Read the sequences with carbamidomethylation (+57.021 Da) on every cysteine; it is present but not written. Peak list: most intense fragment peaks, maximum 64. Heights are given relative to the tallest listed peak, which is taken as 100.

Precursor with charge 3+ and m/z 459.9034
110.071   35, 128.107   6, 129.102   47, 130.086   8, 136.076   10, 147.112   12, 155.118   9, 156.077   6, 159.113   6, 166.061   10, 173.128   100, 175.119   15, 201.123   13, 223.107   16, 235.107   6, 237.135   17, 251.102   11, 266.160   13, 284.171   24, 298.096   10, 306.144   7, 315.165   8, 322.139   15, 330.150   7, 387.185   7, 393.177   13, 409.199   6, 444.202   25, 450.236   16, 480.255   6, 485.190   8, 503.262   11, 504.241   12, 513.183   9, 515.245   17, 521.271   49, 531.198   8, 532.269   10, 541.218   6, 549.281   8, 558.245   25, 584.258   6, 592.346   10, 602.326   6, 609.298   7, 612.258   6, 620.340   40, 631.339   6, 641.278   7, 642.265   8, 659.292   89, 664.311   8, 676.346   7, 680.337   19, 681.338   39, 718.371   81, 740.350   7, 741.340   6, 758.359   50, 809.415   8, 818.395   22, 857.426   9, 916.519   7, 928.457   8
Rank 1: KSYAAVVTNCHK
Match confidence: 99%
Chemical formula: C59H96N18O18S; Mass error: +0.9 ppm; Share of listed intensity explained: 68%; Cleavages seen: 8 of 11; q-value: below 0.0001; Precursor neutral mass: 1376.688 Da
Matched peaks:
  110.071 Imm-H
  129.102 y1-18
  130.086 y1-17
  136.076 Imm-Y
  147.112 y1
  173.128 internal-VT-28
  201.123 internal-VT
  223.107 internal-SY-28
  235.107 internal-YA
  251.102 internal-SY
  266.160 y2-18
  284.171 y2
  298.096 internal-CH
  306.144 internal-YAA
  315.165 internal-VTN
  322.139 internal-SYA
  330.150 y5^2+
  393.177 internal-SYAA
  444.202 y3
  450.236 b4
  503.262 b5-18
  504.241 b5-17
  513.183 internal-TNCH
  521.271 b5
  541.218 y4-17
  558.245 y4
  592.346 a6
  602.326 b6-18
  620.340 b6
  641.278 y5-18
  642.265 y5-17
  659.292 y5
  740.350 y6-18
  741.340 y6-17
  758.359 y6
  857.426 y7
  928.457 y8

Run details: The sample analysed here came from Mus musculus. Sample details: material: heart. The proteins underwent trypsin digestion. Instrument = Q Exactive.